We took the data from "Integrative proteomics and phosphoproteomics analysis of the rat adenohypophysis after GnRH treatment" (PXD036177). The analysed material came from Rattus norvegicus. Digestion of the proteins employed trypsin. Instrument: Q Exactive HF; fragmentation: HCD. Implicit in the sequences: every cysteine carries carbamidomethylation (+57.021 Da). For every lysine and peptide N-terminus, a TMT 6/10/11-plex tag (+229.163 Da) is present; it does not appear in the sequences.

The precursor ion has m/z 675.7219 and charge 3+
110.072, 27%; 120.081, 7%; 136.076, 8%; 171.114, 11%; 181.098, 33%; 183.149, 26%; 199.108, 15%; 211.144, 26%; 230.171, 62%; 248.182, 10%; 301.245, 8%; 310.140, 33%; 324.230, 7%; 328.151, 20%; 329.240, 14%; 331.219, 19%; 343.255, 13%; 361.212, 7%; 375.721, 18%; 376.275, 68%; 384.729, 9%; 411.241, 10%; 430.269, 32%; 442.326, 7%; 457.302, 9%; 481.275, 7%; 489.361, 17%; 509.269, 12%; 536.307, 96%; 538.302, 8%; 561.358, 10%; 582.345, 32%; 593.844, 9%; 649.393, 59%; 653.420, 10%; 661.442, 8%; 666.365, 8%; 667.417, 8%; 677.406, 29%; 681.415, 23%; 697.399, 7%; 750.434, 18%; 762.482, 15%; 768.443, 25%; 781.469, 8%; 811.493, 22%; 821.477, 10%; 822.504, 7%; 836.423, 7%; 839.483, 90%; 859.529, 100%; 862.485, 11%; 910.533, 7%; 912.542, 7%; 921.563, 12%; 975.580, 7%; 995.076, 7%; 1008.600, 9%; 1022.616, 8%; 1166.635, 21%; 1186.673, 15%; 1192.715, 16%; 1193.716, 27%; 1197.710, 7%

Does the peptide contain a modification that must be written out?
No modifications to list.

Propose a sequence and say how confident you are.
{"TPPGVSAPTEPLLCK": "very high"}

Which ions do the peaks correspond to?
  171.114 int. PT-CO
  181.098 int. PT-H2O
  183.149 int. PL-CO
  199.108 int. PT
  211.144 int. PL
  230.171 intact tag
  310.140 int. PTE-H2O
  324.230 int. PLL
  328.151 int. PTE
  331.219 b1
  376.275 y1
  430.269 y5²⁺
  509.269 int. PPGVSA
  536.307 y2
  582.345 b4
  593.844 y8²⁺
  649.393 y3
  653.420 a5
  681.415 b5
  750.434 b6-H2O
  762.482 y4
  768.443 b6
  811.493 a7
  821.477 b7-H2O
  839.483 b7
  859.529 y5
  1166.635 b10
  1186.673 y8

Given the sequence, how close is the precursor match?
With a calculated m/z of 675.7200, the error comes to +2.8 ppm.

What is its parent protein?
RNA-binding motif, single-stranded-interacting protein 1 (Rbms1, Q5PQP1), residues 208 to 222.

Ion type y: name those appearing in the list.
y1, y2, y3, y4, y5 and y8.